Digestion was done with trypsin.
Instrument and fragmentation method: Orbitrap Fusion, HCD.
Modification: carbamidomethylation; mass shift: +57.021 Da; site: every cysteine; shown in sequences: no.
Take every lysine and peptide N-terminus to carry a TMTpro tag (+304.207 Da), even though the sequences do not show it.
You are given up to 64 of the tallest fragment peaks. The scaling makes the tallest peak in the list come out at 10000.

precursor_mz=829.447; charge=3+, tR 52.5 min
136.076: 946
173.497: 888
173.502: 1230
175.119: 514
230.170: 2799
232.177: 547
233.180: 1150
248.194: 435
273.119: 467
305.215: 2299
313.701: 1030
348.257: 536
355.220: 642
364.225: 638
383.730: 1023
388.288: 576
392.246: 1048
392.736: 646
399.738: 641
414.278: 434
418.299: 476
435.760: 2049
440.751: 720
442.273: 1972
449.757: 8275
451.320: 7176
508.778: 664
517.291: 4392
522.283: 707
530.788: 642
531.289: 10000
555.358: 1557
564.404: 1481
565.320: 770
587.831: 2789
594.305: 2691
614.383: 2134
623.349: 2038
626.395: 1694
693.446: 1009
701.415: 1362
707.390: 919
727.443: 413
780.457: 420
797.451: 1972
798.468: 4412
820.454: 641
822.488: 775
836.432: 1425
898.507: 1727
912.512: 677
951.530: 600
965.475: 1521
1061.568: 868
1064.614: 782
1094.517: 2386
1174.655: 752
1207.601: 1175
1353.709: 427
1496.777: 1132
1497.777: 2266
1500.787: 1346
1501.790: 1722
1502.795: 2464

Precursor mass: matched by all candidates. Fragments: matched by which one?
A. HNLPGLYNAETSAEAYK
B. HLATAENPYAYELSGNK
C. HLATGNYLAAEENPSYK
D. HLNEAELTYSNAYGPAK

Answer: C
How many b and y ions does each candidate match? 5 for A, 11 for B, 20 for C and 3 for D.

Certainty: 0.99
Ions assigned: 136.08 imm Y, 273.12 int TGN, 305.22 intact tag, 313.70 b3 2+, 355.22 b4-H2O 2+, 364.23 b4 2+, 383.73 b5-H2O 2+, 392.74 b5 2+, 399.74 y4 2+, 414.28 a1, 440.75 b6-H2O 2+, 442.27 b1, 449.76 b6 2+, 451.32 y1, 522.28 b7-H2O 2+, 531.29 b7 2+, 555.36 b2, 587.83 b8 2+, 614.38 y2, 623.35 b9 2+, 626.40 b3, 701.42 y3, 727.44 b4, 780.46 y4-H2O, 798.47 y4, 898.51 b6, 912.51 y5, 1061.57 b7, 1174.66 b8
Probably co-isolated: SSDLEEELK (2+, m/z 829.46): 564.40 y2, 594.31 b3, 693.45 y3, 707.39 b4, 822.49 y4, 836.43 b5, 951.53 y5, 965.48 b6, 1064.61 y6, 1094.52 b7, 1207.60 b8